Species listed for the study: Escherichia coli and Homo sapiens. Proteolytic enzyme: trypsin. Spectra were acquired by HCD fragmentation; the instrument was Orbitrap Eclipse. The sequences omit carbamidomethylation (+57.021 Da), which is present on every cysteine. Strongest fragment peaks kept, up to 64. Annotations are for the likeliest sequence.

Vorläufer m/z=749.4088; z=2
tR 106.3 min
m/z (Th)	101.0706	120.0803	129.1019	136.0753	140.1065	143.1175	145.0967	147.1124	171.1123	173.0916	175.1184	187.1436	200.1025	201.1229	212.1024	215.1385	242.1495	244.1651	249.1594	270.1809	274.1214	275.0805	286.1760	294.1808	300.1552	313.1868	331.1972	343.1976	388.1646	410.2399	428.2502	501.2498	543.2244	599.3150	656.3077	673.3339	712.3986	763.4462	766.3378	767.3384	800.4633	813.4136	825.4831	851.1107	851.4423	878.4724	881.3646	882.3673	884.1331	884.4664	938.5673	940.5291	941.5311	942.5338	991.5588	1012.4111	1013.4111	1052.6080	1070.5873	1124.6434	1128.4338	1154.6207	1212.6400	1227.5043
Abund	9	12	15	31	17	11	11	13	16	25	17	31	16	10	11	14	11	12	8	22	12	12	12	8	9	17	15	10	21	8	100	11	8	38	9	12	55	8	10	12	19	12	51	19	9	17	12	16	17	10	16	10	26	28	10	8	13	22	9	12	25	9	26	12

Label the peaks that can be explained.
147.1124 y1 +K | 331.1972 y3 +PS | 428.2502 y4 +P | 599.3150 y6 +GN | 712.3986 y7 +L | 825.4831 y8 +I | 938.5673 y9 +L | 1052.6080 y10 +N | 1212.6400 y11 +C | 173.0916 b2 +TA | 286.1760 b3 +I | 673.3339 b6 +CNL | 129.1019 y1-H2O | 313.1868 y3-H2O | 410.2399 y4-H2O | 543.2244 b5-NH3 | 656.3077 b6-NH3 | 145.0967 a2 | 143.1175 int(LG-CO) | 171.1123 int(LG) | 212.1024 int(NP) | 274.1214 int(IC) | 275.0805 int(CN) | 388.1646 int(ICN) | 501.2498 int(ICNL)

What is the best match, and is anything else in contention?
TAICNLILGNPPSK 99%

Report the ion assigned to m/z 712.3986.
The ion y7 accounts for m/z 712.3986: the last 7 residues (LGNPPSK), charge 1+.

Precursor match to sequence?
The error is +0.6 ppm, given a calculated m/z of 749.4083.

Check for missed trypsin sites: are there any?
None present.

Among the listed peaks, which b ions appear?
b2, b3 and b6.